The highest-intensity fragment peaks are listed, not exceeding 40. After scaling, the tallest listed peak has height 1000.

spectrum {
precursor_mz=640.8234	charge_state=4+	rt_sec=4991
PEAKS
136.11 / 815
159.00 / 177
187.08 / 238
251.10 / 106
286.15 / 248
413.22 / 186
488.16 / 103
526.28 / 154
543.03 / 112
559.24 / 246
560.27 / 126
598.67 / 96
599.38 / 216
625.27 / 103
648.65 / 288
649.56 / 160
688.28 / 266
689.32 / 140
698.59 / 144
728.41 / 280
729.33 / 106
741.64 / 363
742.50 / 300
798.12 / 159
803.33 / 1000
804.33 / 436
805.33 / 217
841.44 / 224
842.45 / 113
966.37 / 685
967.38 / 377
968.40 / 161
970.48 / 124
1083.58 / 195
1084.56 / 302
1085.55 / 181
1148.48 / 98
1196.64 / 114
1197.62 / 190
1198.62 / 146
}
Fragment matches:
136.11  immonium Y
413.22  y3
488.16  b4
526.28  y4
559.24  b5
625.27  y5
648.65  y11^2
688.28  b6
689.32  b6 13C
728.41  y6
729.33  y6 13C
741.64  y13^2
798.12  y14^2
803.33  b7
804.33  b7 13C
841.44  y7
842.45  y7 13C
966.37  b8
967.38  b8 13C
1083.58  y9
1148.48  b10-H2O
1196.64  y10
First choice: RMPCAEDYLSVVLNQLCVLHEK
How sure: very high, 99%
Modified residues: none
Chemical formula: C111H182N30O33S3
Monoisotopic mass: 2559.2648 Da
Explained intensity: 67%
Backbone bonds with an ion: 14 of 21
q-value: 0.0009
Protein's organism: Homo sapiens

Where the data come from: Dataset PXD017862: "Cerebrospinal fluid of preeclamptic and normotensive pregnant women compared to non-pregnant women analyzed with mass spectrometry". The sample comes from Homo sapiens. Experimental condition: material: cerebrospinal fluid; clinical group: non-pregnant. Proteins were proteolysed with trypsin. Tandem mass spectra were obtained on Orbitrap Fusion Lumos by means of HCD fragmentation. Low-resolution MS/MS; allow 0.5 m/z on fragment masses.